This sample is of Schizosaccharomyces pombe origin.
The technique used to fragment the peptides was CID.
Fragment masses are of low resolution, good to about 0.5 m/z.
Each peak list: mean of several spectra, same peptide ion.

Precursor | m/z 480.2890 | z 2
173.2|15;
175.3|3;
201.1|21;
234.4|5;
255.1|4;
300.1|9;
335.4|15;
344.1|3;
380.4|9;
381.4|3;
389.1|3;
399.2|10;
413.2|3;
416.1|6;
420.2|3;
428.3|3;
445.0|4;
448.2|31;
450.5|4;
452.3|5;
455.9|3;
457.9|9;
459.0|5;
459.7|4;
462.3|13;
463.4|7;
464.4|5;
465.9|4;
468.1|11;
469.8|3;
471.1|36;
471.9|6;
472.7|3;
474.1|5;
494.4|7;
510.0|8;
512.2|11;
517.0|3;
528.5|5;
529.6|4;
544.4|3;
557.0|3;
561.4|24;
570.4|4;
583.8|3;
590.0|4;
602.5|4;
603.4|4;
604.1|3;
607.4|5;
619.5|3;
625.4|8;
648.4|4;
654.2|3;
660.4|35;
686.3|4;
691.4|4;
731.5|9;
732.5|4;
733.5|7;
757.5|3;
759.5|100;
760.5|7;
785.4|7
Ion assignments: a2 = 173.2; b2 = 201.1; b3 = 300.1; y6^2 = 380.4; b4 = 399.2; y3 = 448.2; parent-18^2 = 471.1; b5-18 = 494.4; b5 = 512.2; y4 = 561.4; b6-18 = 607.4; b6 = 625.4; y5 = 660.4; y6 = 759.5; y6 isotope = 760.5; b7 = 785.4
Proposed peptide: TVVVLLC(+57.02)R
ID confidence: secure, 99%
Chemical formula: C42H78N12O11S
Matched intensity: 59%
Residues whose order the peaks leave open: T1-V2